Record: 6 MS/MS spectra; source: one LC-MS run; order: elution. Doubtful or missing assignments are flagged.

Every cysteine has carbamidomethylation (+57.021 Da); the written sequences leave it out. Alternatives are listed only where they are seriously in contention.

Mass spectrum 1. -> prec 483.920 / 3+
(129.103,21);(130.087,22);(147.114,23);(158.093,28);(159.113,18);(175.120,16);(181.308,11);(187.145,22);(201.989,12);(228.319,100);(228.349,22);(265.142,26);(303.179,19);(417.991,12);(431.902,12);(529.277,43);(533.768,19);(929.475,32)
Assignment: NAVVHGIETPEQR
Posterior probability: 0.90
Modified residues: none
Bonds covered: 5 of 12
Protein match: Chemotaxis protein CheA (frzE, A0AAX2J1A8)
Position in protein: 571-583
Peak labels:
y1: 175.120
y2: 303.179
y4: 529.277
y4++: 265.142
y8: 929.475
y9++: 533.768
a2: 158.093

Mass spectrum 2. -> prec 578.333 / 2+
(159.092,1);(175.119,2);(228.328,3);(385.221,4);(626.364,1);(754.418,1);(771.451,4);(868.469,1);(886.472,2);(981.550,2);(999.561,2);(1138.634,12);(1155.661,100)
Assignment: RLDIQQNLR
Posterior probability: 0.90
Modified residues: none
Bonds covered: 7 of 8
Protein match: Tfp pilus assembly protein PilW (NCTC10529_01295, A0AAX2J5G7)
Position in protein: 48-56
Peak labels:
y1: 175.119
y6: 771.451
y7: 886.472
y8: 999.561
b3: 385.221
b5: 626.364
b6: 754.418
b7: 868.469
b8: 981.550
p: 1155.661

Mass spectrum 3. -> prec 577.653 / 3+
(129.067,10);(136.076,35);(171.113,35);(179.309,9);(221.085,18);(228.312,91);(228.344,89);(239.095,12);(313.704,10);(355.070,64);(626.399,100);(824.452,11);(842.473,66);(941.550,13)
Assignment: VALGASYQVSEPLQLR
Posterior probability: 0.90
Modified residues: none
Bonds covered: 4 of 15
Protein match: Outer membrane protein NMB0088 (NCTC10529_00074, A0AAX2J1U1)
Position in protein: 361-376
Peak labels:
y5: 626.399
y5++: 313.704
y7: 842.473
y8: 941.550
b2: 171.113
GA internal: 129.067
immonium Y: 136.076

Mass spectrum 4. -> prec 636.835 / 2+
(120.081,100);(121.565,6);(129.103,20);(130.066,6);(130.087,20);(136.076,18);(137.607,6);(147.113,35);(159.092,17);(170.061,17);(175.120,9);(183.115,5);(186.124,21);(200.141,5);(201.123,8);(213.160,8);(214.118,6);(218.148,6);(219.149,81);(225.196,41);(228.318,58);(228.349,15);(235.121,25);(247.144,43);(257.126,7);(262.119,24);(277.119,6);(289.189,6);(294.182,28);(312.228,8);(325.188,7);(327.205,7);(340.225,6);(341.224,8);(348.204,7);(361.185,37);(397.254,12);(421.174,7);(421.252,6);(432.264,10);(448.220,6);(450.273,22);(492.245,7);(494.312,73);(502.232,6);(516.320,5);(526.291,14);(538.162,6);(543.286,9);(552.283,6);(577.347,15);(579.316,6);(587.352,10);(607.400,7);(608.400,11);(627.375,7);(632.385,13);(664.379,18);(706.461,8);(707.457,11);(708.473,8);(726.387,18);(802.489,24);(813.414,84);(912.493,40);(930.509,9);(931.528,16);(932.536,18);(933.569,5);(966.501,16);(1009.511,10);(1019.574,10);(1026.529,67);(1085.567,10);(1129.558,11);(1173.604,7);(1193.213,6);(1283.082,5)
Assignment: VFNVSFEGVFK
Posterior probability: 0.99
Modified residues: none
Bonds covered: 9 of 10
Protein match: Probable phospholipid-binding protein mlaC (mlaC, A0AAX2J1H2)
Position in protein: 164-174
Peak labels:
y1: 147.113
y2: 294.182
y4: 450.273
y5: 579.316
y6: 726.387
y7: 813.414
y8: 912.493
y9: 1026.529
y10: 1173.604
b2: 247.144
b3: 361.185
y1-H2O: 129.103
y1-NH3: 130.087
y4-H2O: 432.264
y9-NH3: 1009.511
a2: 219.149
NV-CO internal: 186.124
NV internal: 214.118
FN internal: 262.119
FE internal: 277.119
SFEG internal: 421.174
FNVS internal: 448.220
immonium F: 120.081

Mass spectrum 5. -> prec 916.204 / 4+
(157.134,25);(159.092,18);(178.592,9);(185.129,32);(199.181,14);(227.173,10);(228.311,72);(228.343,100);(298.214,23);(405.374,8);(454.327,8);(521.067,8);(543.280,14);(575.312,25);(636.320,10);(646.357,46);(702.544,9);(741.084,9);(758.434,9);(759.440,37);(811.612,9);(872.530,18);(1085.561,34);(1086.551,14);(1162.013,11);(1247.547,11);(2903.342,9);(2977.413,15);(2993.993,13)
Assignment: ALLIDQDGFYFANSNFHHEAAEEVAILASEAIR
Posterior probability: 0.60
Peak labels:
y5: 575.312
y6: 646.357
y7: 759.440
y8: 872.530
b2: 185.129
b3: 298.214
b26: 2903.342
a2: 157.134

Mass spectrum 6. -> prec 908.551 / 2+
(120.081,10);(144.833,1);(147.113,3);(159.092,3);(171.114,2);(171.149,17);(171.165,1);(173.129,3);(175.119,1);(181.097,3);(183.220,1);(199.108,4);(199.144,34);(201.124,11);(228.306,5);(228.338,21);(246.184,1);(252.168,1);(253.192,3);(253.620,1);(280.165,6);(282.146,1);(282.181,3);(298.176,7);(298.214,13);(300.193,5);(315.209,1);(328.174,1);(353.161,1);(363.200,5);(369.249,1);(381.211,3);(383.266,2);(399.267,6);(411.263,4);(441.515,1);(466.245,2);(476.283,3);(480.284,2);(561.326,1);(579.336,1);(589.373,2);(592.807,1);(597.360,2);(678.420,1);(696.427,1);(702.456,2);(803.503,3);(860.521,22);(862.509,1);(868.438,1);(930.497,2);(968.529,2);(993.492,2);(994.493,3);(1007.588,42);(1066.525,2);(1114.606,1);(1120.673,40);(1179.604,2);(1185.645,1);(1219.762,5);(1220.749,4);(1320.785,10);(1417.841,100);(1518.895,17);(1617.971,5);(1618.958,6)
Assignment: VVVTPTVIFGTLILSTR
Posterior probability: 0.99
Modified residues: none
Bonds covered: 14 of 16
Peak labels:
y1: 175.119
y3: 363.200
y4: 476.283
y5: 589.373
y6: 702.456
y7: 803.503
y8: 860.521
y9: 1007.588
y10: 1120.673
y11: 1219.762
y12: 1320.785
y13: 1417.841
y14: 1518.895
y15: 1617.971
b2: 199.144
b3: 298.214
b4: 399.267
b6: 597.360
b7: 696.427
b7-H2O: 678.420
a2: 171.149
TP-CO internal: 171.114
VT-CO internal: 173.129
TP-H2O internal: 181.097
TP internal: 199.108
VT internal: 201.124
VTP-H2O internal: 280.165
VVT-H2O internal: 282.181
VTP internal: 298.176
VVT internal: 300.193
PTVI internal: 411.263
immonium F: 120.081

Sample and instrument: Sample origin: Kingella kingae PYKK081. Proteomic identification of proteins in purified type IV pili from wild-type Kingella kingae strain KK03, used to find the minor pilins that make up the pilus. A single pilus preparation was analysed; the rest of the study used genetics, adherence, motility and transformation assays. The proteins underwent trypsin digestion. The peptides were measured on Orbitrap Exploris 480.